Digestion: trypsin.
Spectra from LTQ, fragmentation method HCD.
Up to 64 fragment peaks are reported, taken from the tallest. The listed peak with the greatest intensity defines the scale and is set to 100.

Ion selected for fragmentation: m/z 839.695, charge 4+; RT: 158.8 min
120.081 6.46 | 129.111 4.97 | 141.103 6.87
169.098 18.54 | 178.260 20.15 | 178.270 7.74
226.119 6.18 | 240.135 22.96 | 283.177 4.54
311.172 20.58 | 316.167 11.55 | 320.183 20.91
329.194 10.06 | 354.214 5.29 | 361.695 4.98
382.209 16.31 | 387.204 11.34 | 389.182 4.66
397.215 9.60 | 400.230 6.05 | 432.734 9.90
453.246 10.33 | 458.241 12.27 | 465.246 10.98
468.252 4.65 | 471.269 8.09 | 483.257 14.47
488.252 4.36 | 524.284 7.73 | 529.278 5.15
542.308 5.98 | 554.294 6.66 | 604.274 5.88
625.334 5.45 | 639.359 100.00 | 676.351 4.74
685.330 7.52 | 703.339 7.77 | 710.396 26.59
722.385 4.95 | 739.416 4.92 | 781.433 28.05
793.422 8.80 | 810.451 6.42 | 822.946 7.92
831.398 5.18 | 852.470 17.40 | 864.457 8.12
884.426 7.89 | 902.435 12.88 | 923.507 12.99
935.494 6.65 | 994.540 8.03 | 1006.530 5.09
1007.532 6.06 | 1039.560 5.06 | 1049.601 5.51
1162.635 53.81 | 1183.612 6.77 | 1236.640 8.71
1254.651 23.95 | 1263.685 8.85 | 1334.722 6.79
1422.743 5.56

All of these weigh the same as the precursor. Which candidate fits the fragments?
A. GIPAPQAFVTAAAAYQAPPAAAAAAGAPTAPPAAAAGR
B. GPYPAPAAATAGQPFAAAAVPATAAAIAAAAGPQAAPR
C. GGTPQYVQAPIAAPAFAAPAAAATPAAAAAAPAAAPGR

Final answer: C, GGTPQYVQAPIAAPAFAAPAAAATPAAAAAAPAAAPGR. In terms of matched b and y ions, the counts are 5 for A, 3 for B and 22 for C.

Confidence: 0.99
Fragment assignments: 329.194 -> y3, 400.230 -> y4, 471.269 -> y5, 542.308 -> y6, 639.359 -> y7, 320.183 -> y7 2+, 710.396 -> y8, 781.433 -> y9, 852.470 -> y10, 923.507 -> y11, 994.540 -> y12, 1162.635 -> y14, 1263.685 -> y15, 1334.722 -> y16, 822.946 -> y20 2+, 604.274 -> b6, 703.339 -> b7, 831.398 -> b8, 902.435 -> b9, 1183.612 -> b12, 1254.651 -> b13, 1422.743 -> b15, 685.330 -> b7-H2O, 884.426 -> b9-H2O, 1236.640 -> b13-H2O, 141.103 -> internal AP-CO, 169.098 -> internal AP, 226.119 -> internal PQ, 240.135 -> internal AAP, 311.172 -> internal AAPA, 316.167 -> internal PAF, 382.209 -> internal PAAAA, 387.204 -> internal APAF, 389.182 -> internal PQY, 453.246 -> internal PAAAAA, 458.241 -> internal PAFAA, 465.246 -> internal PAAAPG, 483.257 -> internal PAAAAT, 488.252 -> internal PQYV, 120.081 -> Imm-F